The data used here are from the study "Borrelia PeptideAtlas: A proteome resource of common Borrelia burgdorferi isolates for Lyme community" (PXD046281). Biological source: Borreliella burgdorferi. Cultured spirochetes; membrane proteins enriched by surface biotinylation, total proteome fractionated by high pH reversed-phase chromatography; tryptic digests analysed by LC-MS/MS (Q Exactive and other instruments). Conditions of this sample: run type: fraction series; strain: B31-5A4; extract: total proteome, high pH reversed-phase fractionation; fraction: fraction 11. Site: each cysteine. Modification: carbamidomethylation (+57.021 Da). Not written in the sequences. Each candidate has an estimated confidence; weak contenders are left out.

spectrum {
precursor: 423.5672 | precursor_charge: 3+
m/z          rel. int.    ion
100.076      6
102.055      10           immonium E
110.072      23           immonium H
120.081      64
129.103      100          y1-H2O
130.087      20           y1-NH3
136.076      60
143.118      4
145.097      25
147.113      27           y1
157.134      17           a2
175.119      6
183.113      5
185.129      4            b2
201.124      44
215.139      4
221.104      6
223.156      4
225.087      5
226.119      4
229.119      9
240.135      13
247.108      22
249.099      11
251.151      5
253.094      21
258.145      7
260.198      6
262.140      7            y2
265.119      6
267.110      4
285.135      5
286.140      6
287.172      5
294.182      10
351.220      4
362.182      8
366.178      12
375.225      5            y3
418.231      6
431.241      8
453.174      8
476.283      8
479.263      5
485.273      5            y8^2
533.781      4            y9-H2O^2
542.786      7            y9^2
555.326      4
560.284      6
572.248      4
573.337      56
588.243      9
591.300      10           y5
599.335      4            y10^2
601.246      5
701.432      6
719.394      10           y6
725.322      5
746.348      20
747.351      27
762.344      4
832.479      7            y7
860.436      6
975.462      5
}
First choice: ALN[+0.9840]HIKSELDK [firm]
Modified residues: deamidation on N3
Formula: C55H93N15O19
Monoisotopic mass: 1267.6772 Da
Matched intensity: 31%
Backbone bonds with an ion: 9 of 10
Stretches of unproven order: S7-E8